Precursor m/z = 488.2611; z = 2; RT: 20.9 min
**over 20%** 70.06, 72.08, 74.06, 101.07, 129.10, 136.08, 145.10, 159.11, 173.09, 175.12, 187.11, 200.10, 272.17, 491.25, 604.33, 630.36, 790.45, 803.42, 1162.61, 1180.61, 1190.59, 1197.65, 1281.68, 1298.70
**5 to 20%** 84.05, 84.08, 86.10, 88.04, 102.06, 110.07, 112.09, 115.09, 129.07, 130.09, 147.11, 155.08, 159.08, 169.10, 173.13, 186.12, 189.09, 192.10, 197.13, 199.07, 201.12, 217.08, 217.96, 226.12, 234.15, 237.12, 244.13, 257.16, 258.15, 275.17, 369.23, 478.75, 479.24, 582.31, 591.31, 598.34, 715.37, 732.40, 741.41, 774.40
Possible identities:
  TAAQISEQK (confidence 0.99)
Calculated monoisotopic mass: 974.5033 Da
Precursor mass error: +4.5 ppm
Bond coverage: 6 of 8
Organism: Homo sapiens
Residues the ladder does not order: T1-A2, S6-E7
Explained peaks: 145.10 -> a2 | 173.09 -> b2 | 803.42 -> y7 | 101.07 -> imm Q | 491.25 -> y4 | 604.33 -> y5 | 129.10 -> y1-H2O | 74.06 -> a1 | 237.12 -> y4-H2O++ | 715.37 -> y6-NH3 | 86.10 -> imm L/I | 275.17 -> y2 | 84.05 -> imm E-H2O | 244.13 -> b3 | 732.40 -> y6 | 258.15 -> y2-NH3 | 84.08 -> imm K-NH3 | 102.06 -> imm E | 147.11 -> y1 | 479.24 -> precursor-H2O++ | 130.09 -> y1-NH3 | 257.16 -> y2-H2O | 226.12 -> b3-H2O | 155.08 -> b2-H2O

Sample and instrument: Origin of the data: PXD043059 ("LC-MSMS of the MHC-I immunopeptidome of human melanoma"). The material is from Homo sapiens. The sample: extract: MHC class I immunoprecipitated peptides. These peptides were analyzed without prior protease digestion. MS used: orbitrap.